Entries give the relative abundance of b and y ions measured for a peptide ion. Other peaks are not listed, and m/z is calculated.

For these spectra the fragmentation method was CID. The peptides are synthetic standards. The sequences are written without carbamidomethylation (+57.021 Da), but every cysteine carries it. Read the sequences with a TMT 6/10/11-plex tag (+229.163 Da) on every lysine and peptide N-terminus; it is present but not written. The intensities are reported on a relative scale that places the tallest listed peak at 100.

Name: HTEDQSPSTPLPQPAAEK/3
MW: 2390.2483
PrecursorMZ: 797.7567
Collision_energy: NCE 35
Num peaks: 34
372.726 11 y5++
376.276 6 y1
420.706 1 b5++
436.756 4 y6++
464.222 4 b6++
485.282 69 y7++
505.318 10 y2
512.748 5 b7++
556.265 3 b8++
576.355 10 y3
590.350 46 y9++
606.788 13 b9++
640.874 9 y10++
647.393 4 y4
655.315 5 b10++
712.346 75 b4
732.917 18 y12++
744.445 100 y5
760.383 6 b12++
776.433 9 y13++
824.412 28 b13++
840.405 5 b5
872.504 4 y6
908.457 5 b15++
927.437 18 b6
943.976 5 b16++
969.557 60 y7
1008.497 4 b17++
1024.490 1 b7
1082.641 2 y8
1111.522 4 b8
1179.693 16 y9
1212.569 18 b9
1422.706 30 b11

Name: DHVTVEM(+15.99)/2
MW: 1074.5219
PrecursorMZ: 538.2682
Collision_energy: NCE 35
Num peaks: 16
166.053 29 y1
295.096 36 y2
341.690 13 b4++
345.197 6 b1
366.173 2 y6++
391.224 16 b5++
394.164 19 y3
455.745 100 b6++
482.256 21 b2
495.212 34 y4
581.324 52 b3
594.280 5 y5
682.372 43 b4
731.339 2 y6
781.441 93 b5
910.483 58 b6

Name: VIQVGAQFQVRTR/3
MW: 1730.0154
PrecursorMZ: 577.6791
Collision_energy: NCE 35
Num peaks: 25
175.119 9 y1
276.167 11 y2
329.239 24 b1
330.201 11 y5++
403.735 15 y6++
432.268 4 y3
442.323 26 b2
467.764 7 y7++
503.283 7 y8++
531.336 17 y4
570.381 63 b3
645.357 13 y11++
659.395 11 y5
669.450 33 b4
701.899 100 y12++
726.471 43 b5
728.435 41 b11++
778.959 54 b12++
797.508 33 b6
806.463 9 y6
925.567 26 b7
934.522 2 y7
1062.580 2 y9
1072.635 4 b8
1200.694 2 b9

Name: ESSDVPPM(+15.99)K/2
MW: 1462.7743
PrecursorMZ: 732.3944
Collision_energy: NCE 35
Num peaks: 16
359.213 8 b1
376.276 8 y1
446.245 3 b2
523.311 2 y2
533.277 5 b3
553.292 1 y8++
620.364 6 y3
648.304 100 b4
717.417 54 y4
747.372 54 b5
816.485 29 y5
844.425 4 b6
931.512 3 y6
1018.544 3 y7
1088.513 3 b8
1105.576 5 y8

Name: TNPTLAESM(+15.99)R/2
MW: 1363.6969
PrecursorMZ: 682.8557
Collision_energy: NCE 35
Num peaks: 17
305.137 2 y5++
331.218 23 b1
409.186 34 y3
445.261 46 b2
538.229 3 y4
542.314 2 b3
609.266 6 y5
643.361 25 b4
722.350 3 y6
756.445 28 b5
823.398 2 y7
827.482 29 b6
920.451 42 y8
956.525 100 b7
1034.494 20 y9
1043.557 14 b8
1190.592 10 b9